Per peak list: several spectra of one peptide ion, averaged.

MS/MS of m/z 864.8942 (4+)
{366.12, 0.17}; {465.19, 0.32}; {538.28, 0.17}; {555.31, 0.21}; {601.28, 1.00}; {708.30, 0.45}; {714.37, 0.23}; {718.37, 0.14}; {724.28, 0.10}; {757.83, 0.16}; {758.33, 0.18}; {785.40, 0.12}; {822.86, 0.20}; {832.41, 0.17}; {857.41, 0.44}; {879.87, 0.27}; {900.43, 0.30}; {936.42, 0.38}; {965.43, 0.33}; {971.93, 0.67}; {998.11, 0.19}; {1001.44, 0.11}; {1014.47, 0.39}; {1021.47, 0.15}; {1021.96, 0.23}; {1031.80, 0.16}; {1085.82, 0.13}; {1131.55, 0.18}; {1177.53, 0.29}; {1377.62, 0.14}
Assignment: N[Deamidated]SYVVPHSESADQVAIDIDYHHNMYASHQK
Estimated confidence: 90%
Chemical formula: C150H218N42O51S
Backbone bonds with an ion: 7 of 29
Order not shown by the fragments: N1-Y3, V5-Q13, D17-D19, Y20-K30
Interpreted peaks:
{366.12, 0.17} (b3); {465.19, 0.32} (b4); {538.28, 0.17} (?); {555.31, 0.21} (?); {601.28, 1.00} (?); {708.30, 0.45} (b13^2); {714.37, 0.23} (?); {718.37, 0.14} (?); {724.28, 0.10} (?); {757.83, 0.16} (b14^2); {758.33, 0.18} (b14^2+i); {785.40, 0.12} (?); {822.86, 0.20} (?); {832.41, 0.17} (?); {857.41, 0.44} (?); {879.87, 0.27} (y14^2); {900.43, 0.30} (?); {936.42, 0.38} (y15^2); {965.43, 0.33} (?); {971.93, 0.67} (y16^2); {998.11, 0.19} (y26^3); {1001.44, 0.11} (?); {1014.47, 0.39} (?); {1021.47, 0.15} (b19^2); {1021.96, 0.23} (b19^2+i); {1031.80, 0.16} (?); {1085.82, 0.13} (?); {1131.55, 0.18} (?); {1177.53, 0.29} (?); {1377.62, 0.14} (?)

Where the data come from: The analysed material came from Zea mays. Fragmentation = CID.